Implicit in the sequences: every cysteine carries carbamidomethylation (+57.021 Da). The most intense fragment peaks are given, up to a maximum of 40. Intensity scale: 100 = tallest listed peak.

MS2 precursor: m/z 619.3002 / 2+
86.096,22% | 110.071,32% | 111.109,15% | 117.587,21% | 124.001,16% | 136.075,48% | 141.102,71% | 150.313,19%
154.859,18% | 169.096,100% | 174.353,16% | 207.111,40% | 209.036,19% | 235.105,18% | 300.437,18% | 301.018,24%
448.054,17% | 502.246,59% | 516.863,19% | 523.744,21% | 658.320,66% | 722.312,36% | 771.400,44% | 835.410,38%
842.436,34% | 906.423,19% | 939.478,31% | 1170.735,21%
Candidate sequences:
1. YAPALNAM[Oxidation]TGGR: 90%
PTMs: oxidation on M8; Chemical formula: C52H84N16O17S; Monoisotopic mass: 1236.5921 Da; Matched intensity: 29%; Backbone bonds with an ion: 3 of 11; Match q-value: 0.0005; Protein's organism: Nitrospira moscoviensis; Residues whose order the peaks leave open: Y1-A2, P3-A4, N6-R12
Matched peaks:
| m/z | ion |
|---|---|
| 502.246 | y10^2 |
| 136.075 | immonium Y |
| 207.111 | a2 |
| 835.410 | y8 |
| 722.312 | y7 |
| 86.096 | immonium L/I |
| 235.105 | b2 |

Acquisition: Sample species: Nitrospira moscoviensis. Recorded for this sample: run type: fraction series; strain: M-1; genome: NZ_CP011801.1; material: cells; medium: NOB mineral salts medium with nitrite; setting: membrane bioreactor, steady state; extract: soluble protein fraction, high pH reversed-phase fractionated; fraction: high pH fraction 5. Digested with trypsin. Analysis was carried out on Q Exactive.